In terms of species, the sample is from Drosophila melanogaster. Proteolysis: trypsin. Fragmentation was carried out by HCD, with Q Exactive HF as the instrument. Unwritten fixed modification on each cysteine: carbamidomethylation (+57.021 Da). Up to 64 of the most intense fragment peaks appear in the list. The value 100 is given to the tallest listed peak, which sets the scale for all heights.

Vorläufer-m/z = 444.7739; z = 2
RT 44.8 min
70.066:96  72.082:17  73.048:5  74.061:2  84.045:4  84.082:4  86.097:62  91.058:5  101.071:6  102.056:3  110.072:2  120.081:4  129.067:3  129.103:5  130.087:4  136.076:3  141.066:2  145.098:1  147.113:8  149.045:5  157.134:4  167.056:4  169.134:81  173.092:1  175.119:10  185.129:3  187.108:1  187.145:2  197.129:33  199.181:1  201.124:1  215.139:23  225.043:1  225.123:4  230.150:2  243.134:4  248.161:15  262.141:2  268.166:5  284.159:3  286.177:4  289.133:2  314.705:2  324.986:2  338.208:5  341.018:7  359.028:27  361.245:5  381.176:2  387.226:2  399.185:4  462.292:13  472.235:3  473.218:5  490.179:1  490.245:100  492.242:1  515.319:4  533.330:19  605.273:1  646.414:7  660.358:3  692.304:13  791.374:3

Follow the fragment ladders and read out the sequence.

The neutral mass of the precursor (m/z 444.7739, 2+) is 887.533 Da.

y ions, from the C-terminus, starting at water plus a proton (19.018):
y1 147.113: +128.095 = K
y2 248.161: +101.048 = T
y3 361.245: +113.084 = L/I
y4 462.292: +101.047 = T
y5 533.330: +71.038 = A
y6 646.414: +113.084 = L/I
MH+ minus the last y ion: 242.13 = a gap that may be E + L/I, or K + N (this step gives no order)

That gives <gap 242.13>LATLTK; these steps do not settle the rest. L stands for leucine or isoleucine, which have the same mass.

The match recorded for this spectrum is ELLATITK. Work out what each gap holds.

242.13 Da is EL, whose residues add up to 242.127.
Its calculated mass is 887.533 Da, and the precursor gives 887.533.

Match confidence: 99%
Annotated peaks:
mz,ion
147.113,y1
248.161,y2
361.245,y3
462.292,y4
533.330,y5
646.414,y6
243.134,b2
129.103,y1-H2O
130.087,y1-NH3
230.150,y2-H2O
515.319,y5-H2O
314.705,y6-H2O(2+)
225.123,b2-H2O
338.208,b3-H2O
102.056,a1
215.139,a2
268.166,int LAT-H2O
286.177,int LAT
387.226,int ATIT
74.061,Imm-T
84.045,Imm-E-H2O
84.082,Imm-K-NH3
86.097,Imm-L/I